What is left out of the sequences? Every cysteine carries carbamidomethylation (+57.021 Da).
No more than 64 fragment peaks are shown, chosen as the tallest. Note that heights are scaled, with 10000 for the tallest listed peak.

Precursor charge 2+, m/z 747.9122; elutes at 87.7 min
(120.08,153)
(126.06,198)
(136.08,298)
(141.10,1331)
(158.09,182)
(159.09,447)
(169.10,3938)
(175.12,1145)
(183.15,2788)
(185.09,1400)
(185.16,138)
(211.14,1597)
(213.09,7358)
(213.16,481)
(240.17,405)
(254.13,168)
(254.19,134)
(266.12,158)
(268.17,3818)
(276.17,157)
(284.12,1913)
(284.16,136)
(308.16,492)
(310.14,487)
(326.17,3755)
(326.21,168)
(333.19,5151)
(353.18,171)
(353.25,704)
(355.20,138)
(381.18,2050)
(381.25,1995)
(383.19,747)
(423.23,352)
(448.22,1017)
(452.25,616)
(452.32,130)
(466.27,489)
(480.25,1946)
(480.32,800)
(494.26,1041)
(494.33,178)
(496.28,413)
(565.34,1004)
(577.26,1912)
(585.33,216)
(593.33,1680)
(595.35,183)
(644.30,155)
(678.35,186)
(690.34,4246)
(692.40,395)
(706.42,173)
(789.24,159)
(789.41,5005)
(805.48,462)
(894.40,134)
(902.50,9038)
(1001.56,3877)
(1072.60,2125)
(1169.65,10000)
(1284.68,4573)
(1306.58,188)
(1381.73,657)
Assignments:
* 141.10 = int PA-28
* 158.09 = y1-17
* 169.10 = int PA
* 175.12 = y1
* 183.15 = a2
* 185.09 = int PD-28
* 185.16 = int VL-28
* 211.14 = b2
* 213.09 = int PD
* 213.16 = int VL
* 268.17 = int PAV
* 276.17 = y2
* 284.12 = int DPA
* 308.16 = b3-18
* 310.14 = int PDP
* 326.17 = b3
* 333.19 = y3
* 381.18 = int PDPA
* 381.25 = int PAVL
* 383.19 = int DPAV
* 423.23 = b4
* 448.22 = y4
* 466.27 = a5
* 480.25 = int PDPAV
* 480.32 = int PAVLV
* 494.26 = b5
* 565.34 = a6
* 577.26 = y5
* 585.33 = y11^2
* 593.33 = b6
* 690.34 = y6
* 706.42 = b7
* 789.41 = y7
* 805.48 = b8
* 902.50 = y8
* 1001.56 = y9
* 1072.60 = y10
* 1169.65 = y11
* 1284.68 = y12
* 1381.73 = y13
Sequences that fit: {"LPDPAVLVLEDGTR": 0.99}
Modified residues: none
Formula: C66H111N17O22
Error: +0.6 ppm
Explained intensity: 94%
Bonds covered: 13 of 13
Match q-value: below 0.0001
Precursor neutral mass: 1493.810 Da
Stretches of unproven order: none

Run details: Sample origin: Microbacterium sp. Sample details: strain: HG3. Cleavage enzyme: trypsin. The instrument was Q Exactive HF.